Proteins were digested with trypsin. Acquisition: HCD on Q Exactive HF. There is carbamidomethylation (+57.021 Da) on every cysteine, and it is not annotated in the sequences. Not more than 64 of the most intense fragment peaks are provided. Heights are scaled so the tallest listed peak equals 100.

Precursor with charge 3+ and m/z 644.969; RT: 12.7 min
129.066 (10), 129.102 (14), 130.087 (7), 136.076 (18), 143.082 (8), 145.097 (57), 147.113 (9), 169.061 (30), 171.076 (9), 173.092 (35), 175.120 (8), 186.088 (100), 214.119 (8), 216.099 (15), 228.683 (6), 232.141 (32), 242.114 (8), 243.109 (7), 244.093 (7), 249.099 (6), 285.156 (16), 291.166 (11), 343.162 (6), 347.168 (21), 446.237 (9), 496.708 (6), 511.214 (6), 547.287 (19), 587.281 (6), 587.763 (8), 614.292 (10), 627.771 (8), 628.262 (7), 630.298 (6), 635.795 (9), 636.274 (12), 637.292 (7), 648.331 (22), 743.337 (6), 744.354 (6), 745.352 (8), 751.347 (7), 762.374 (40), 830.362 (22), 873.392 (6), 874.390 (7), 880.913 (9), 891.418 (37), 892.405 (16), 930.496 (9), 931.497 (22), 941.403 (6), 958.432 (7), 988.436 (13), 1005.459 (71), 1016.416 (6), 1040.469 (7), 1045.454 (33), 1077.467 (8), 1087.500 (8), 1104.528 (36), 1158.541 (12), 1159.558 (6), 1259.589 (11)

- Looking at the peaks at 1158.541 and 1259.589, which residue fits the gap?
  They sit 101.048 apart, and that matches threonine (T) (residue mass 101.048).

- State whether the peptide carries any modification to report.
  No.

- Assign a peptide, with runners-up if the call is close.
  TASTAGNATLSQSEDAHSGK
Est. probability: 0.99

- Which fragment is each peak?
  145.10 -> a2; 173.09 -> b2; 1045.45 -> y10; 830.36 -> y8; 129.10 -> y1-H2O; 1158.54 -> y11; 1259.59 -> y12; 291.17 -> y3; 614.29 -> y6; 147.11 -> y1; 880.91 -> y18++; 242.11 -> b3-H2O; 243.11 -> int. AGN; 958.43 -> y9; 751.35 -> y15++; 130.09 -> y1-NH3; 941.40 -> y9-NH3; 743.34 -> y7; 343.16 -> b4-H2O; 630.30 -> y12++

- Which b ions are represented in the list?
  b2.

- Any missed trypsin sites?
  None.